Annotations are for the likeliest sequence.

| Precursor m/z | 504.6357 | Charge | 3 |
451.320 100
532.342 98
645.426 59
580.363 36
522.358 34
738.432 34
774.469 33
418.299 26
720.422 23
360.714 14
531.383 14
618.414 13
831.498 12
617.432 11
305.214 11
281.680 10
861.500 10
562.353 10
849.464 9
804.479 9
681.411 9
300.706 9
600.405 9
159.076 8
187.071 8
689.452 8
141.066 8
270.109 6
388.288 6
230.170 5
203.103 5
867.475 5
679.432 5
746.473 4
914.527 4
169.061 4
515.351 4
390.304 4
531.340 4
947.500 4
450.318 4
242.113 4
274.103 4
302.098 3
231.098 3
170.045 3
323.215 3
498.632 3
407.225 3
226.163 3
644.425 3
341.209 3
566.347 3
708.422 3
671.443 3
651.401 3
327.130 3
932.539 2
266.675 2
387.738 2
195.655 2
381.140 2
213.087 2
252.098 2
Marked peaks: {"451.32": "y1 +K[+304.2071]", "226.16": "y1^2", "580.36": "y2 +E", "681.41": "y3 +T", "341.21": "y3^2", "738.43": "y4 +G", "867.48": "y5 +E", "418.30": "b1 +[+304.2071]-L", "532.34": "b2 +N", "645.43": "b3 +I", "774.47": "b4 +E", "932.54": "b6 +GT", "562.35": "y2-H2O", "281.68": "y2-H2O^2", "720.42": "y4-H2O", "360.71": "y4-H2O^2", "849.46": "y5-H2O", "914.53": "b6-H2O", "390.30": "a1", "617.43": "a3", "746.47": "a4", "498.63": "parent-H2O^3", "141.07": "internal GT-H2O", "159.08": "internal GT", "169.06": "internal EG-H2O", "187.07": "internal EG", "203.10": "internal TE-CO", "213.09": "internal TE-H2O", "231.10": "internal TE", "305.21": "cleaved tag"}
Best candidate: [+304.2071]-LNIEGTEK[+304.2071] 0.99
Modifications: a TMTpro tag on the N-terminus and a TMTpro tag on K8 | Precursor mass error: +0.0 ppm | Share of listed intensity explained: 73% | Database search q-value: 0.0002 | Protein: Disintegrin and metalloproteinase domain-containing protein 22 (Adam22, Q9R1V6) | Residues: 571-578 | Species: Mus musculus | Order taken from the database: none

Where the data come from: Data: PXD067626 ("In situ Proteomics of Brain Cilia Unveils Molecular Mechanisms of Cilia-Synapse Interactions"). Species of origin: Mus musculus. The peptides result from digestion with trypsin. Fragmentation method: HCD.